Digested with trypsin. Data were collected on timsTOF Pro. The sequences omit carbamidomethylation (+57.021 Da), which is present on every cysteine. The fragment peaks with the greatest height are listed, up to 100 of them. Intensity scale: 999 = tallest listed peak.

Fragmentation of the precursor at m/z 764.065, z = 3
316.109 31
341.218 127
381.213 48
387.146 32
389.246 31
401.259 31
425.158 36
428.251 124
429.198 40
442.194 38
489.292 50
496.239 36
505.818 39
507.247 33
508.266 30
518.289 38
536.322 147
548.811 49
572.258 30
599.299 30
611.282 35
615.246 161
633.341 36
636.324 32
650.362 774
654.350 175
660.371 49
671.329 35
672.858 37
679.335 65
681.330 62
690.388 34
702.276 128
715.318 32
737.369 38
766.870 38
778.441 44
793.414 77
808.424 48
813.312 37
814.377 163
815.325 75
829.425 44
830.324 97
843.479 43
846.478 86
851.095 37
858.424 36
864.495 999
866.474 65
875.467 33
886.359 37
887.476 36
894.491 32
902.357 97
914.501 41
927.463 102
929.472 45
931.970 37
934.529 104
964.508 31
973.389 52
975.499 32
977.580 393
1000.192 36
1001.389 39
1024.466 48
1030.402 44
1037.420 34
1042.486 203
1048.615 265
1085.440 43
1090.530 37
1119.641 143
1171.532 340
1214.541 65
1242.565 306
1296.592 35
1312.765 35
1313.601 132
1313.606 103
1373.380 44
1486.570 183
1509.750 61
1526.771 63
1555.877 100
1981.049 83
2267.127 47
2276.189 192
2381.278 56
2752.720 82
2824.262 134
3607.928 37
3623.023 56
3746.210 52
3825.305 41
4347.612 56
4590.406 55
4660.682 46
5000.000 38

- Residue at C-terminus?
  Arginine, written R.

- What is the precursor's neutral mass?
  It is 2289.173 Da, since (m/z − 1.00728) × 3 gives that value.

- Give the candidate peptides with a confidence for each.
  VLQSPECLDEAAITINFLTR
Match confidence: secure
Alternative assignments: none found

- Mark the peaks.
  864.495 -> y7, 650.362 -> y5, 977.580 -> y8, 1171.532 -> b10, 1242.565 -> b11, 1048.615 -> y9, 1042.486 -> b9, 654.350 -> b6, 814.377 -> b7, 615.246 -> internal PECLD, 536.322 -> y4, 341.218 -> b3, 428.251 -> b4, 1313.606 -> b12, 927.463 -> b8, 846.478 -> y7-H2O, 489.292 -> y8 2+, 429.198 -> internal LDEA, 442.194 -> internal QSPE, 931.970 -> y16 2+, 633.341 -> y5-NH3

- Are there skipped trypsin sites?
  None.

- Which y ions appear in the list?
  y4, y5, y7, y8, y9 and y16.

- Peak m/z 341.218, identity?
  m/z: 341.218 | Ion: b3 | Description: the first 3 residues (VLQ), charge 1+